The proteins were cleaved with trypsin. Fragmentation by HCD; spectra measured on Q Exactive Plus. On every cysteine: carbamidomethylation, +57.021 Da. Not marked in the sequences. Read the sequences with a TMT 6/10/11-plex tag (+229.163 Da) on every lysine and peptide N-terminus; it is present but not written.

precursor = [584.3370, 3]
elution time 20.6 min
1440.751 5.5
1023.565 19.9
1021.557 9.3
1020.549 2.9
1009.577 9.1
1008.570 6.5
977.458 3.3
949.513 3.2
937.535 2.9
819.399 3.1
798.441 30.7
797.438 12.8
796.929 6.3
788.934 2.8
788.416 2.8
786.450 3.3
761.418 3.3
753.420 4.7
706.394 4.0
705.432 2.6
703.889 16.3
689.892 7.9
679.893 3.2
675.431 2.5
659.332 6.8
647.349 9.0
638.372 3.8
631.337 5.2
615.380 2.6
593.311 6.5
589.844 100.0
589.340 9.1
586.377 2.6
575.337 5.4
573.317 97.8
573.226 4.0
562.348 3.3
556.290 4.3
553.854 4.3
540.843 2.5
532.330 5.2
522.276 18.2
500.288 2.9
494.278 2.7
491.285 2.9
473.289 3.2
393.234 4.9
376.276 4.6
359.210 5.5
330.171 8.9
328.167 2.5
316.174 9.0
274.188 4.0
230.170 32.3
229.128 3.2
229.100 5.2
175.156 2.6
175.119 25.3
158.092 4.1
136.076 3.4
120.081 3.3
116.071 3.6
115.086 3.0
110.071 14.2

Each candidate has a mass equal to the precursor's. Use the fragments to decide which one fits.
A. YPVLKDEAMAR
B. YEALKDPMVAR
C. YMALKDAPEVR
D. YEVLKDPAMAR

Option B, YEALKDPMVAR.

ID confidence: confident, 99%
Peak identities: 589.844 = b6++; 573.317 = y5; 230.170 = tag ion; 175.119 = y1; 522.276 = b2; 703.889 = b8++; 593.311 = b3; 532.330 = b5++; 229.100 = internal-PM; 393.234 = b1; 753.420 = b9++; 556.290 = y5-NH3; 158.092 = y1-NH3; 706.394 = b4; 638.372 = b7++; 136.076 = immonium Y; 473.289 = internal-KD; 679.893 = y10++; 229.128 = y2-NH3; 788.934 = b10++; 494.278 = a2; 586.377 = internal-LKD; 328.167 = internal-PMV